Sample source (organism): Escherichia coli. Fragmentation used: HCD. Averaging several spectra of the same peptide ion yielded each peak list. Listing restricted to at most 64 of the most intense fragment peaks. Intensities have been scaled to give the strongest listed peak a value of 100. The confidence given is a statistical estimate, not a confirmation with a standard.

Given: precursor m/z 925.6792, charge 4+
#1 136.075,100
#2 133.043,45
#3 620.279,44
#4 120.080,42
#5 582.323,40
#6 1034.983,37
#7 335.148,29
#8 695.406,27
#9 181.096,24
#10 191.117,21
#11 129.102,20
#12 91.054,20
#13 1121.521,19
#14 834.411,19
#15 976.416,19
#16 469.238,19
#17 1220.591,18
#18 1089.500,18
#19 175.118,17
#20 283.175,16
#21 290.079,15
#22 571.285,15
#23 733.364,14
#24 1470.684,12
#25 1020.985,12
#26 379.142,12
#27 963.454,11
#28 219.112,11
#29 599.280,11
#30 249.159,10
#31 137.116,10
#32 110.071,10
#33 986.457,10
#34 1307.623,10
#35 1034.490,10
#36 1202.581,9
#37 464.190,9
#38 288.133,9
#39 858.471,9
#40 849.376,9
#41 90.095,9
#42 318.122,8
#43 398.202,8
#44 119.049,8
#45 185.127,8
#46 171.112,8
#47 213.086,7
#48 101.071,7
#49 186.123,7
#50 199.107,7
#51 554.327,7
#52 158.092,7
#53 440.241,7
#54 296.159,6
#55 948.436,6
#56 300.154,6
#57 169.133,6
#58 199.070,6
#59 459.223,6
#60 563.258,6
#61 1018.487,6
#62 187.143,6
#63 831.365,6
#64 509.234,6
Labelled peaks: y1 +R (175.118) | y2 +C[+57.0215] (335.148) | y3 +E (464.190) | y4 +V (563.258) | y5 +G (620.279) | y6 +I (733.364) | y7 +T (834.411) | y8 +E (963.454) | y9 +A (1034.490) | y10 +S (1121.521) | y11 +V (1220.591) | y12 +S (1307.623) | y13 +Y (1470.684) | y1-NH3 (158.092) | y2-NH3 (318.122) | y9-NH3²⁺ (509.234) | y11-H2O (1202.581) | internal-IG (171.112) | internal-PT-H2O (181.096) | internal-AI (185.127) | internal-GK (186.123) | internal-AF-CO (191.117) | internal-PT (199.107) | internal-AF (219.112) | internal-PGK (283.175) | internal-EC[+57.0215] (290.079) | internal-PPT (296.159) | internal-DAI (300.154) | internal-PGKD (398.202) | internal-PPTY (459.223) | internal-PGKDA (469.238) | internal-PGKDAI (582.323) | immonium F (120.080) | immonium C(cam) (133.043) | immonium Y (136.075)
Best candidate: RAFCEPGKDAILYCPPTYGM[+15.9949]YSVSAETIGVEC[+57.0215]R
How sure: 90%
PTMs: oxidation on M20 and carbamidomethylation on C32 | Elemental formula: C161H247N41O51S4 | Intensity explained: 65% | Protein match: Histidinol-phosphate aminotransferase (hisC, P06986) | Protein's organism: Escherichia coli